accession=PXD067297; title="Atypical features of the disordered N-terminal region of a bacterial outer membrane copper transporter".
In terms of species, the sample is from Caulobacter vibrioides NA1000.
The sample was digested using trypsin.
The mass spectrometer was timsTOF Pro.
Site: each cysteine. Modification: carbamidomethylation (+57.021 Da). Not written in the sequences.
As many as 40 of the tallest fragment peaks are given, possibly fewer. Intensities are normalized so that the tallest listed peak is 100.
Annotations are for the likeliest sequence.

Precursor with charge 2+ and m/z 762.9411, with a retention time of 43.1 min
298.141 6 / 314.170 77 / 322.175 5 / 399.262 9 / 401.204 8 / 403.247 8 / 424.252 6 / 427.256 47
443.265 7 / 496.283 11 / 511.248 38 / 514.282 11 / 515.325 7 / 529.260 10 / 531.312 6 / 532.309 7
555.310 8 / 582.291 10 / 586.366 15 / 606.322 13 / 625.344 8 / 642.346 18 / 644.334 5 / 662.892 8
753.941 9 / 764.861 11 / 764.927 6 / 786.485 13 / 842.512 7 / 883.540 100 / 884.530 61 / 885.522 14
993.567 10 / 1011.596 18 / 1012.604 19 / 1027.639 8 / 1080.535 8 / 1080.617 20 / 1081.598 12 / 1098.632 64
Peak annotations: y9 at 883.540, b3 at 314.170, y11 at 1098.632, b4 at 427.256, y11-H2O at 1080.617, y10 isotope at 1012.604, b6 at 642.346, y10 at 1011.596, y6 at 586.366, y8 at 786.485, y11-NH3 at 1081.598, b5 at 514.282, b5-H2O at 496.283, y10-H2O at 993.567, prec-H2O++ at 753.941, a4 at 399.262, y13++ at 662.892, y5 at 515.325
ID: AELLSQPSLAIVGAR, probability 0.99
Modified residues: none
Chemical formula: C67H117N19O21
Monoisotopic mass: 1523.8671 Da
Precursor mass error: +0.3 ppm
Backbone bonds with an ion: 8 of 14
Source protein: DNA recombination-mediator protein A, SMF family (dprA, A0A0H3C9B5)
Location: 108-122
Species: Caulobacter vibrioides
Precursor neutral mass: 1523.868 Da
Order not shown by the fragments: A1-E2, S8-L9, I11-R15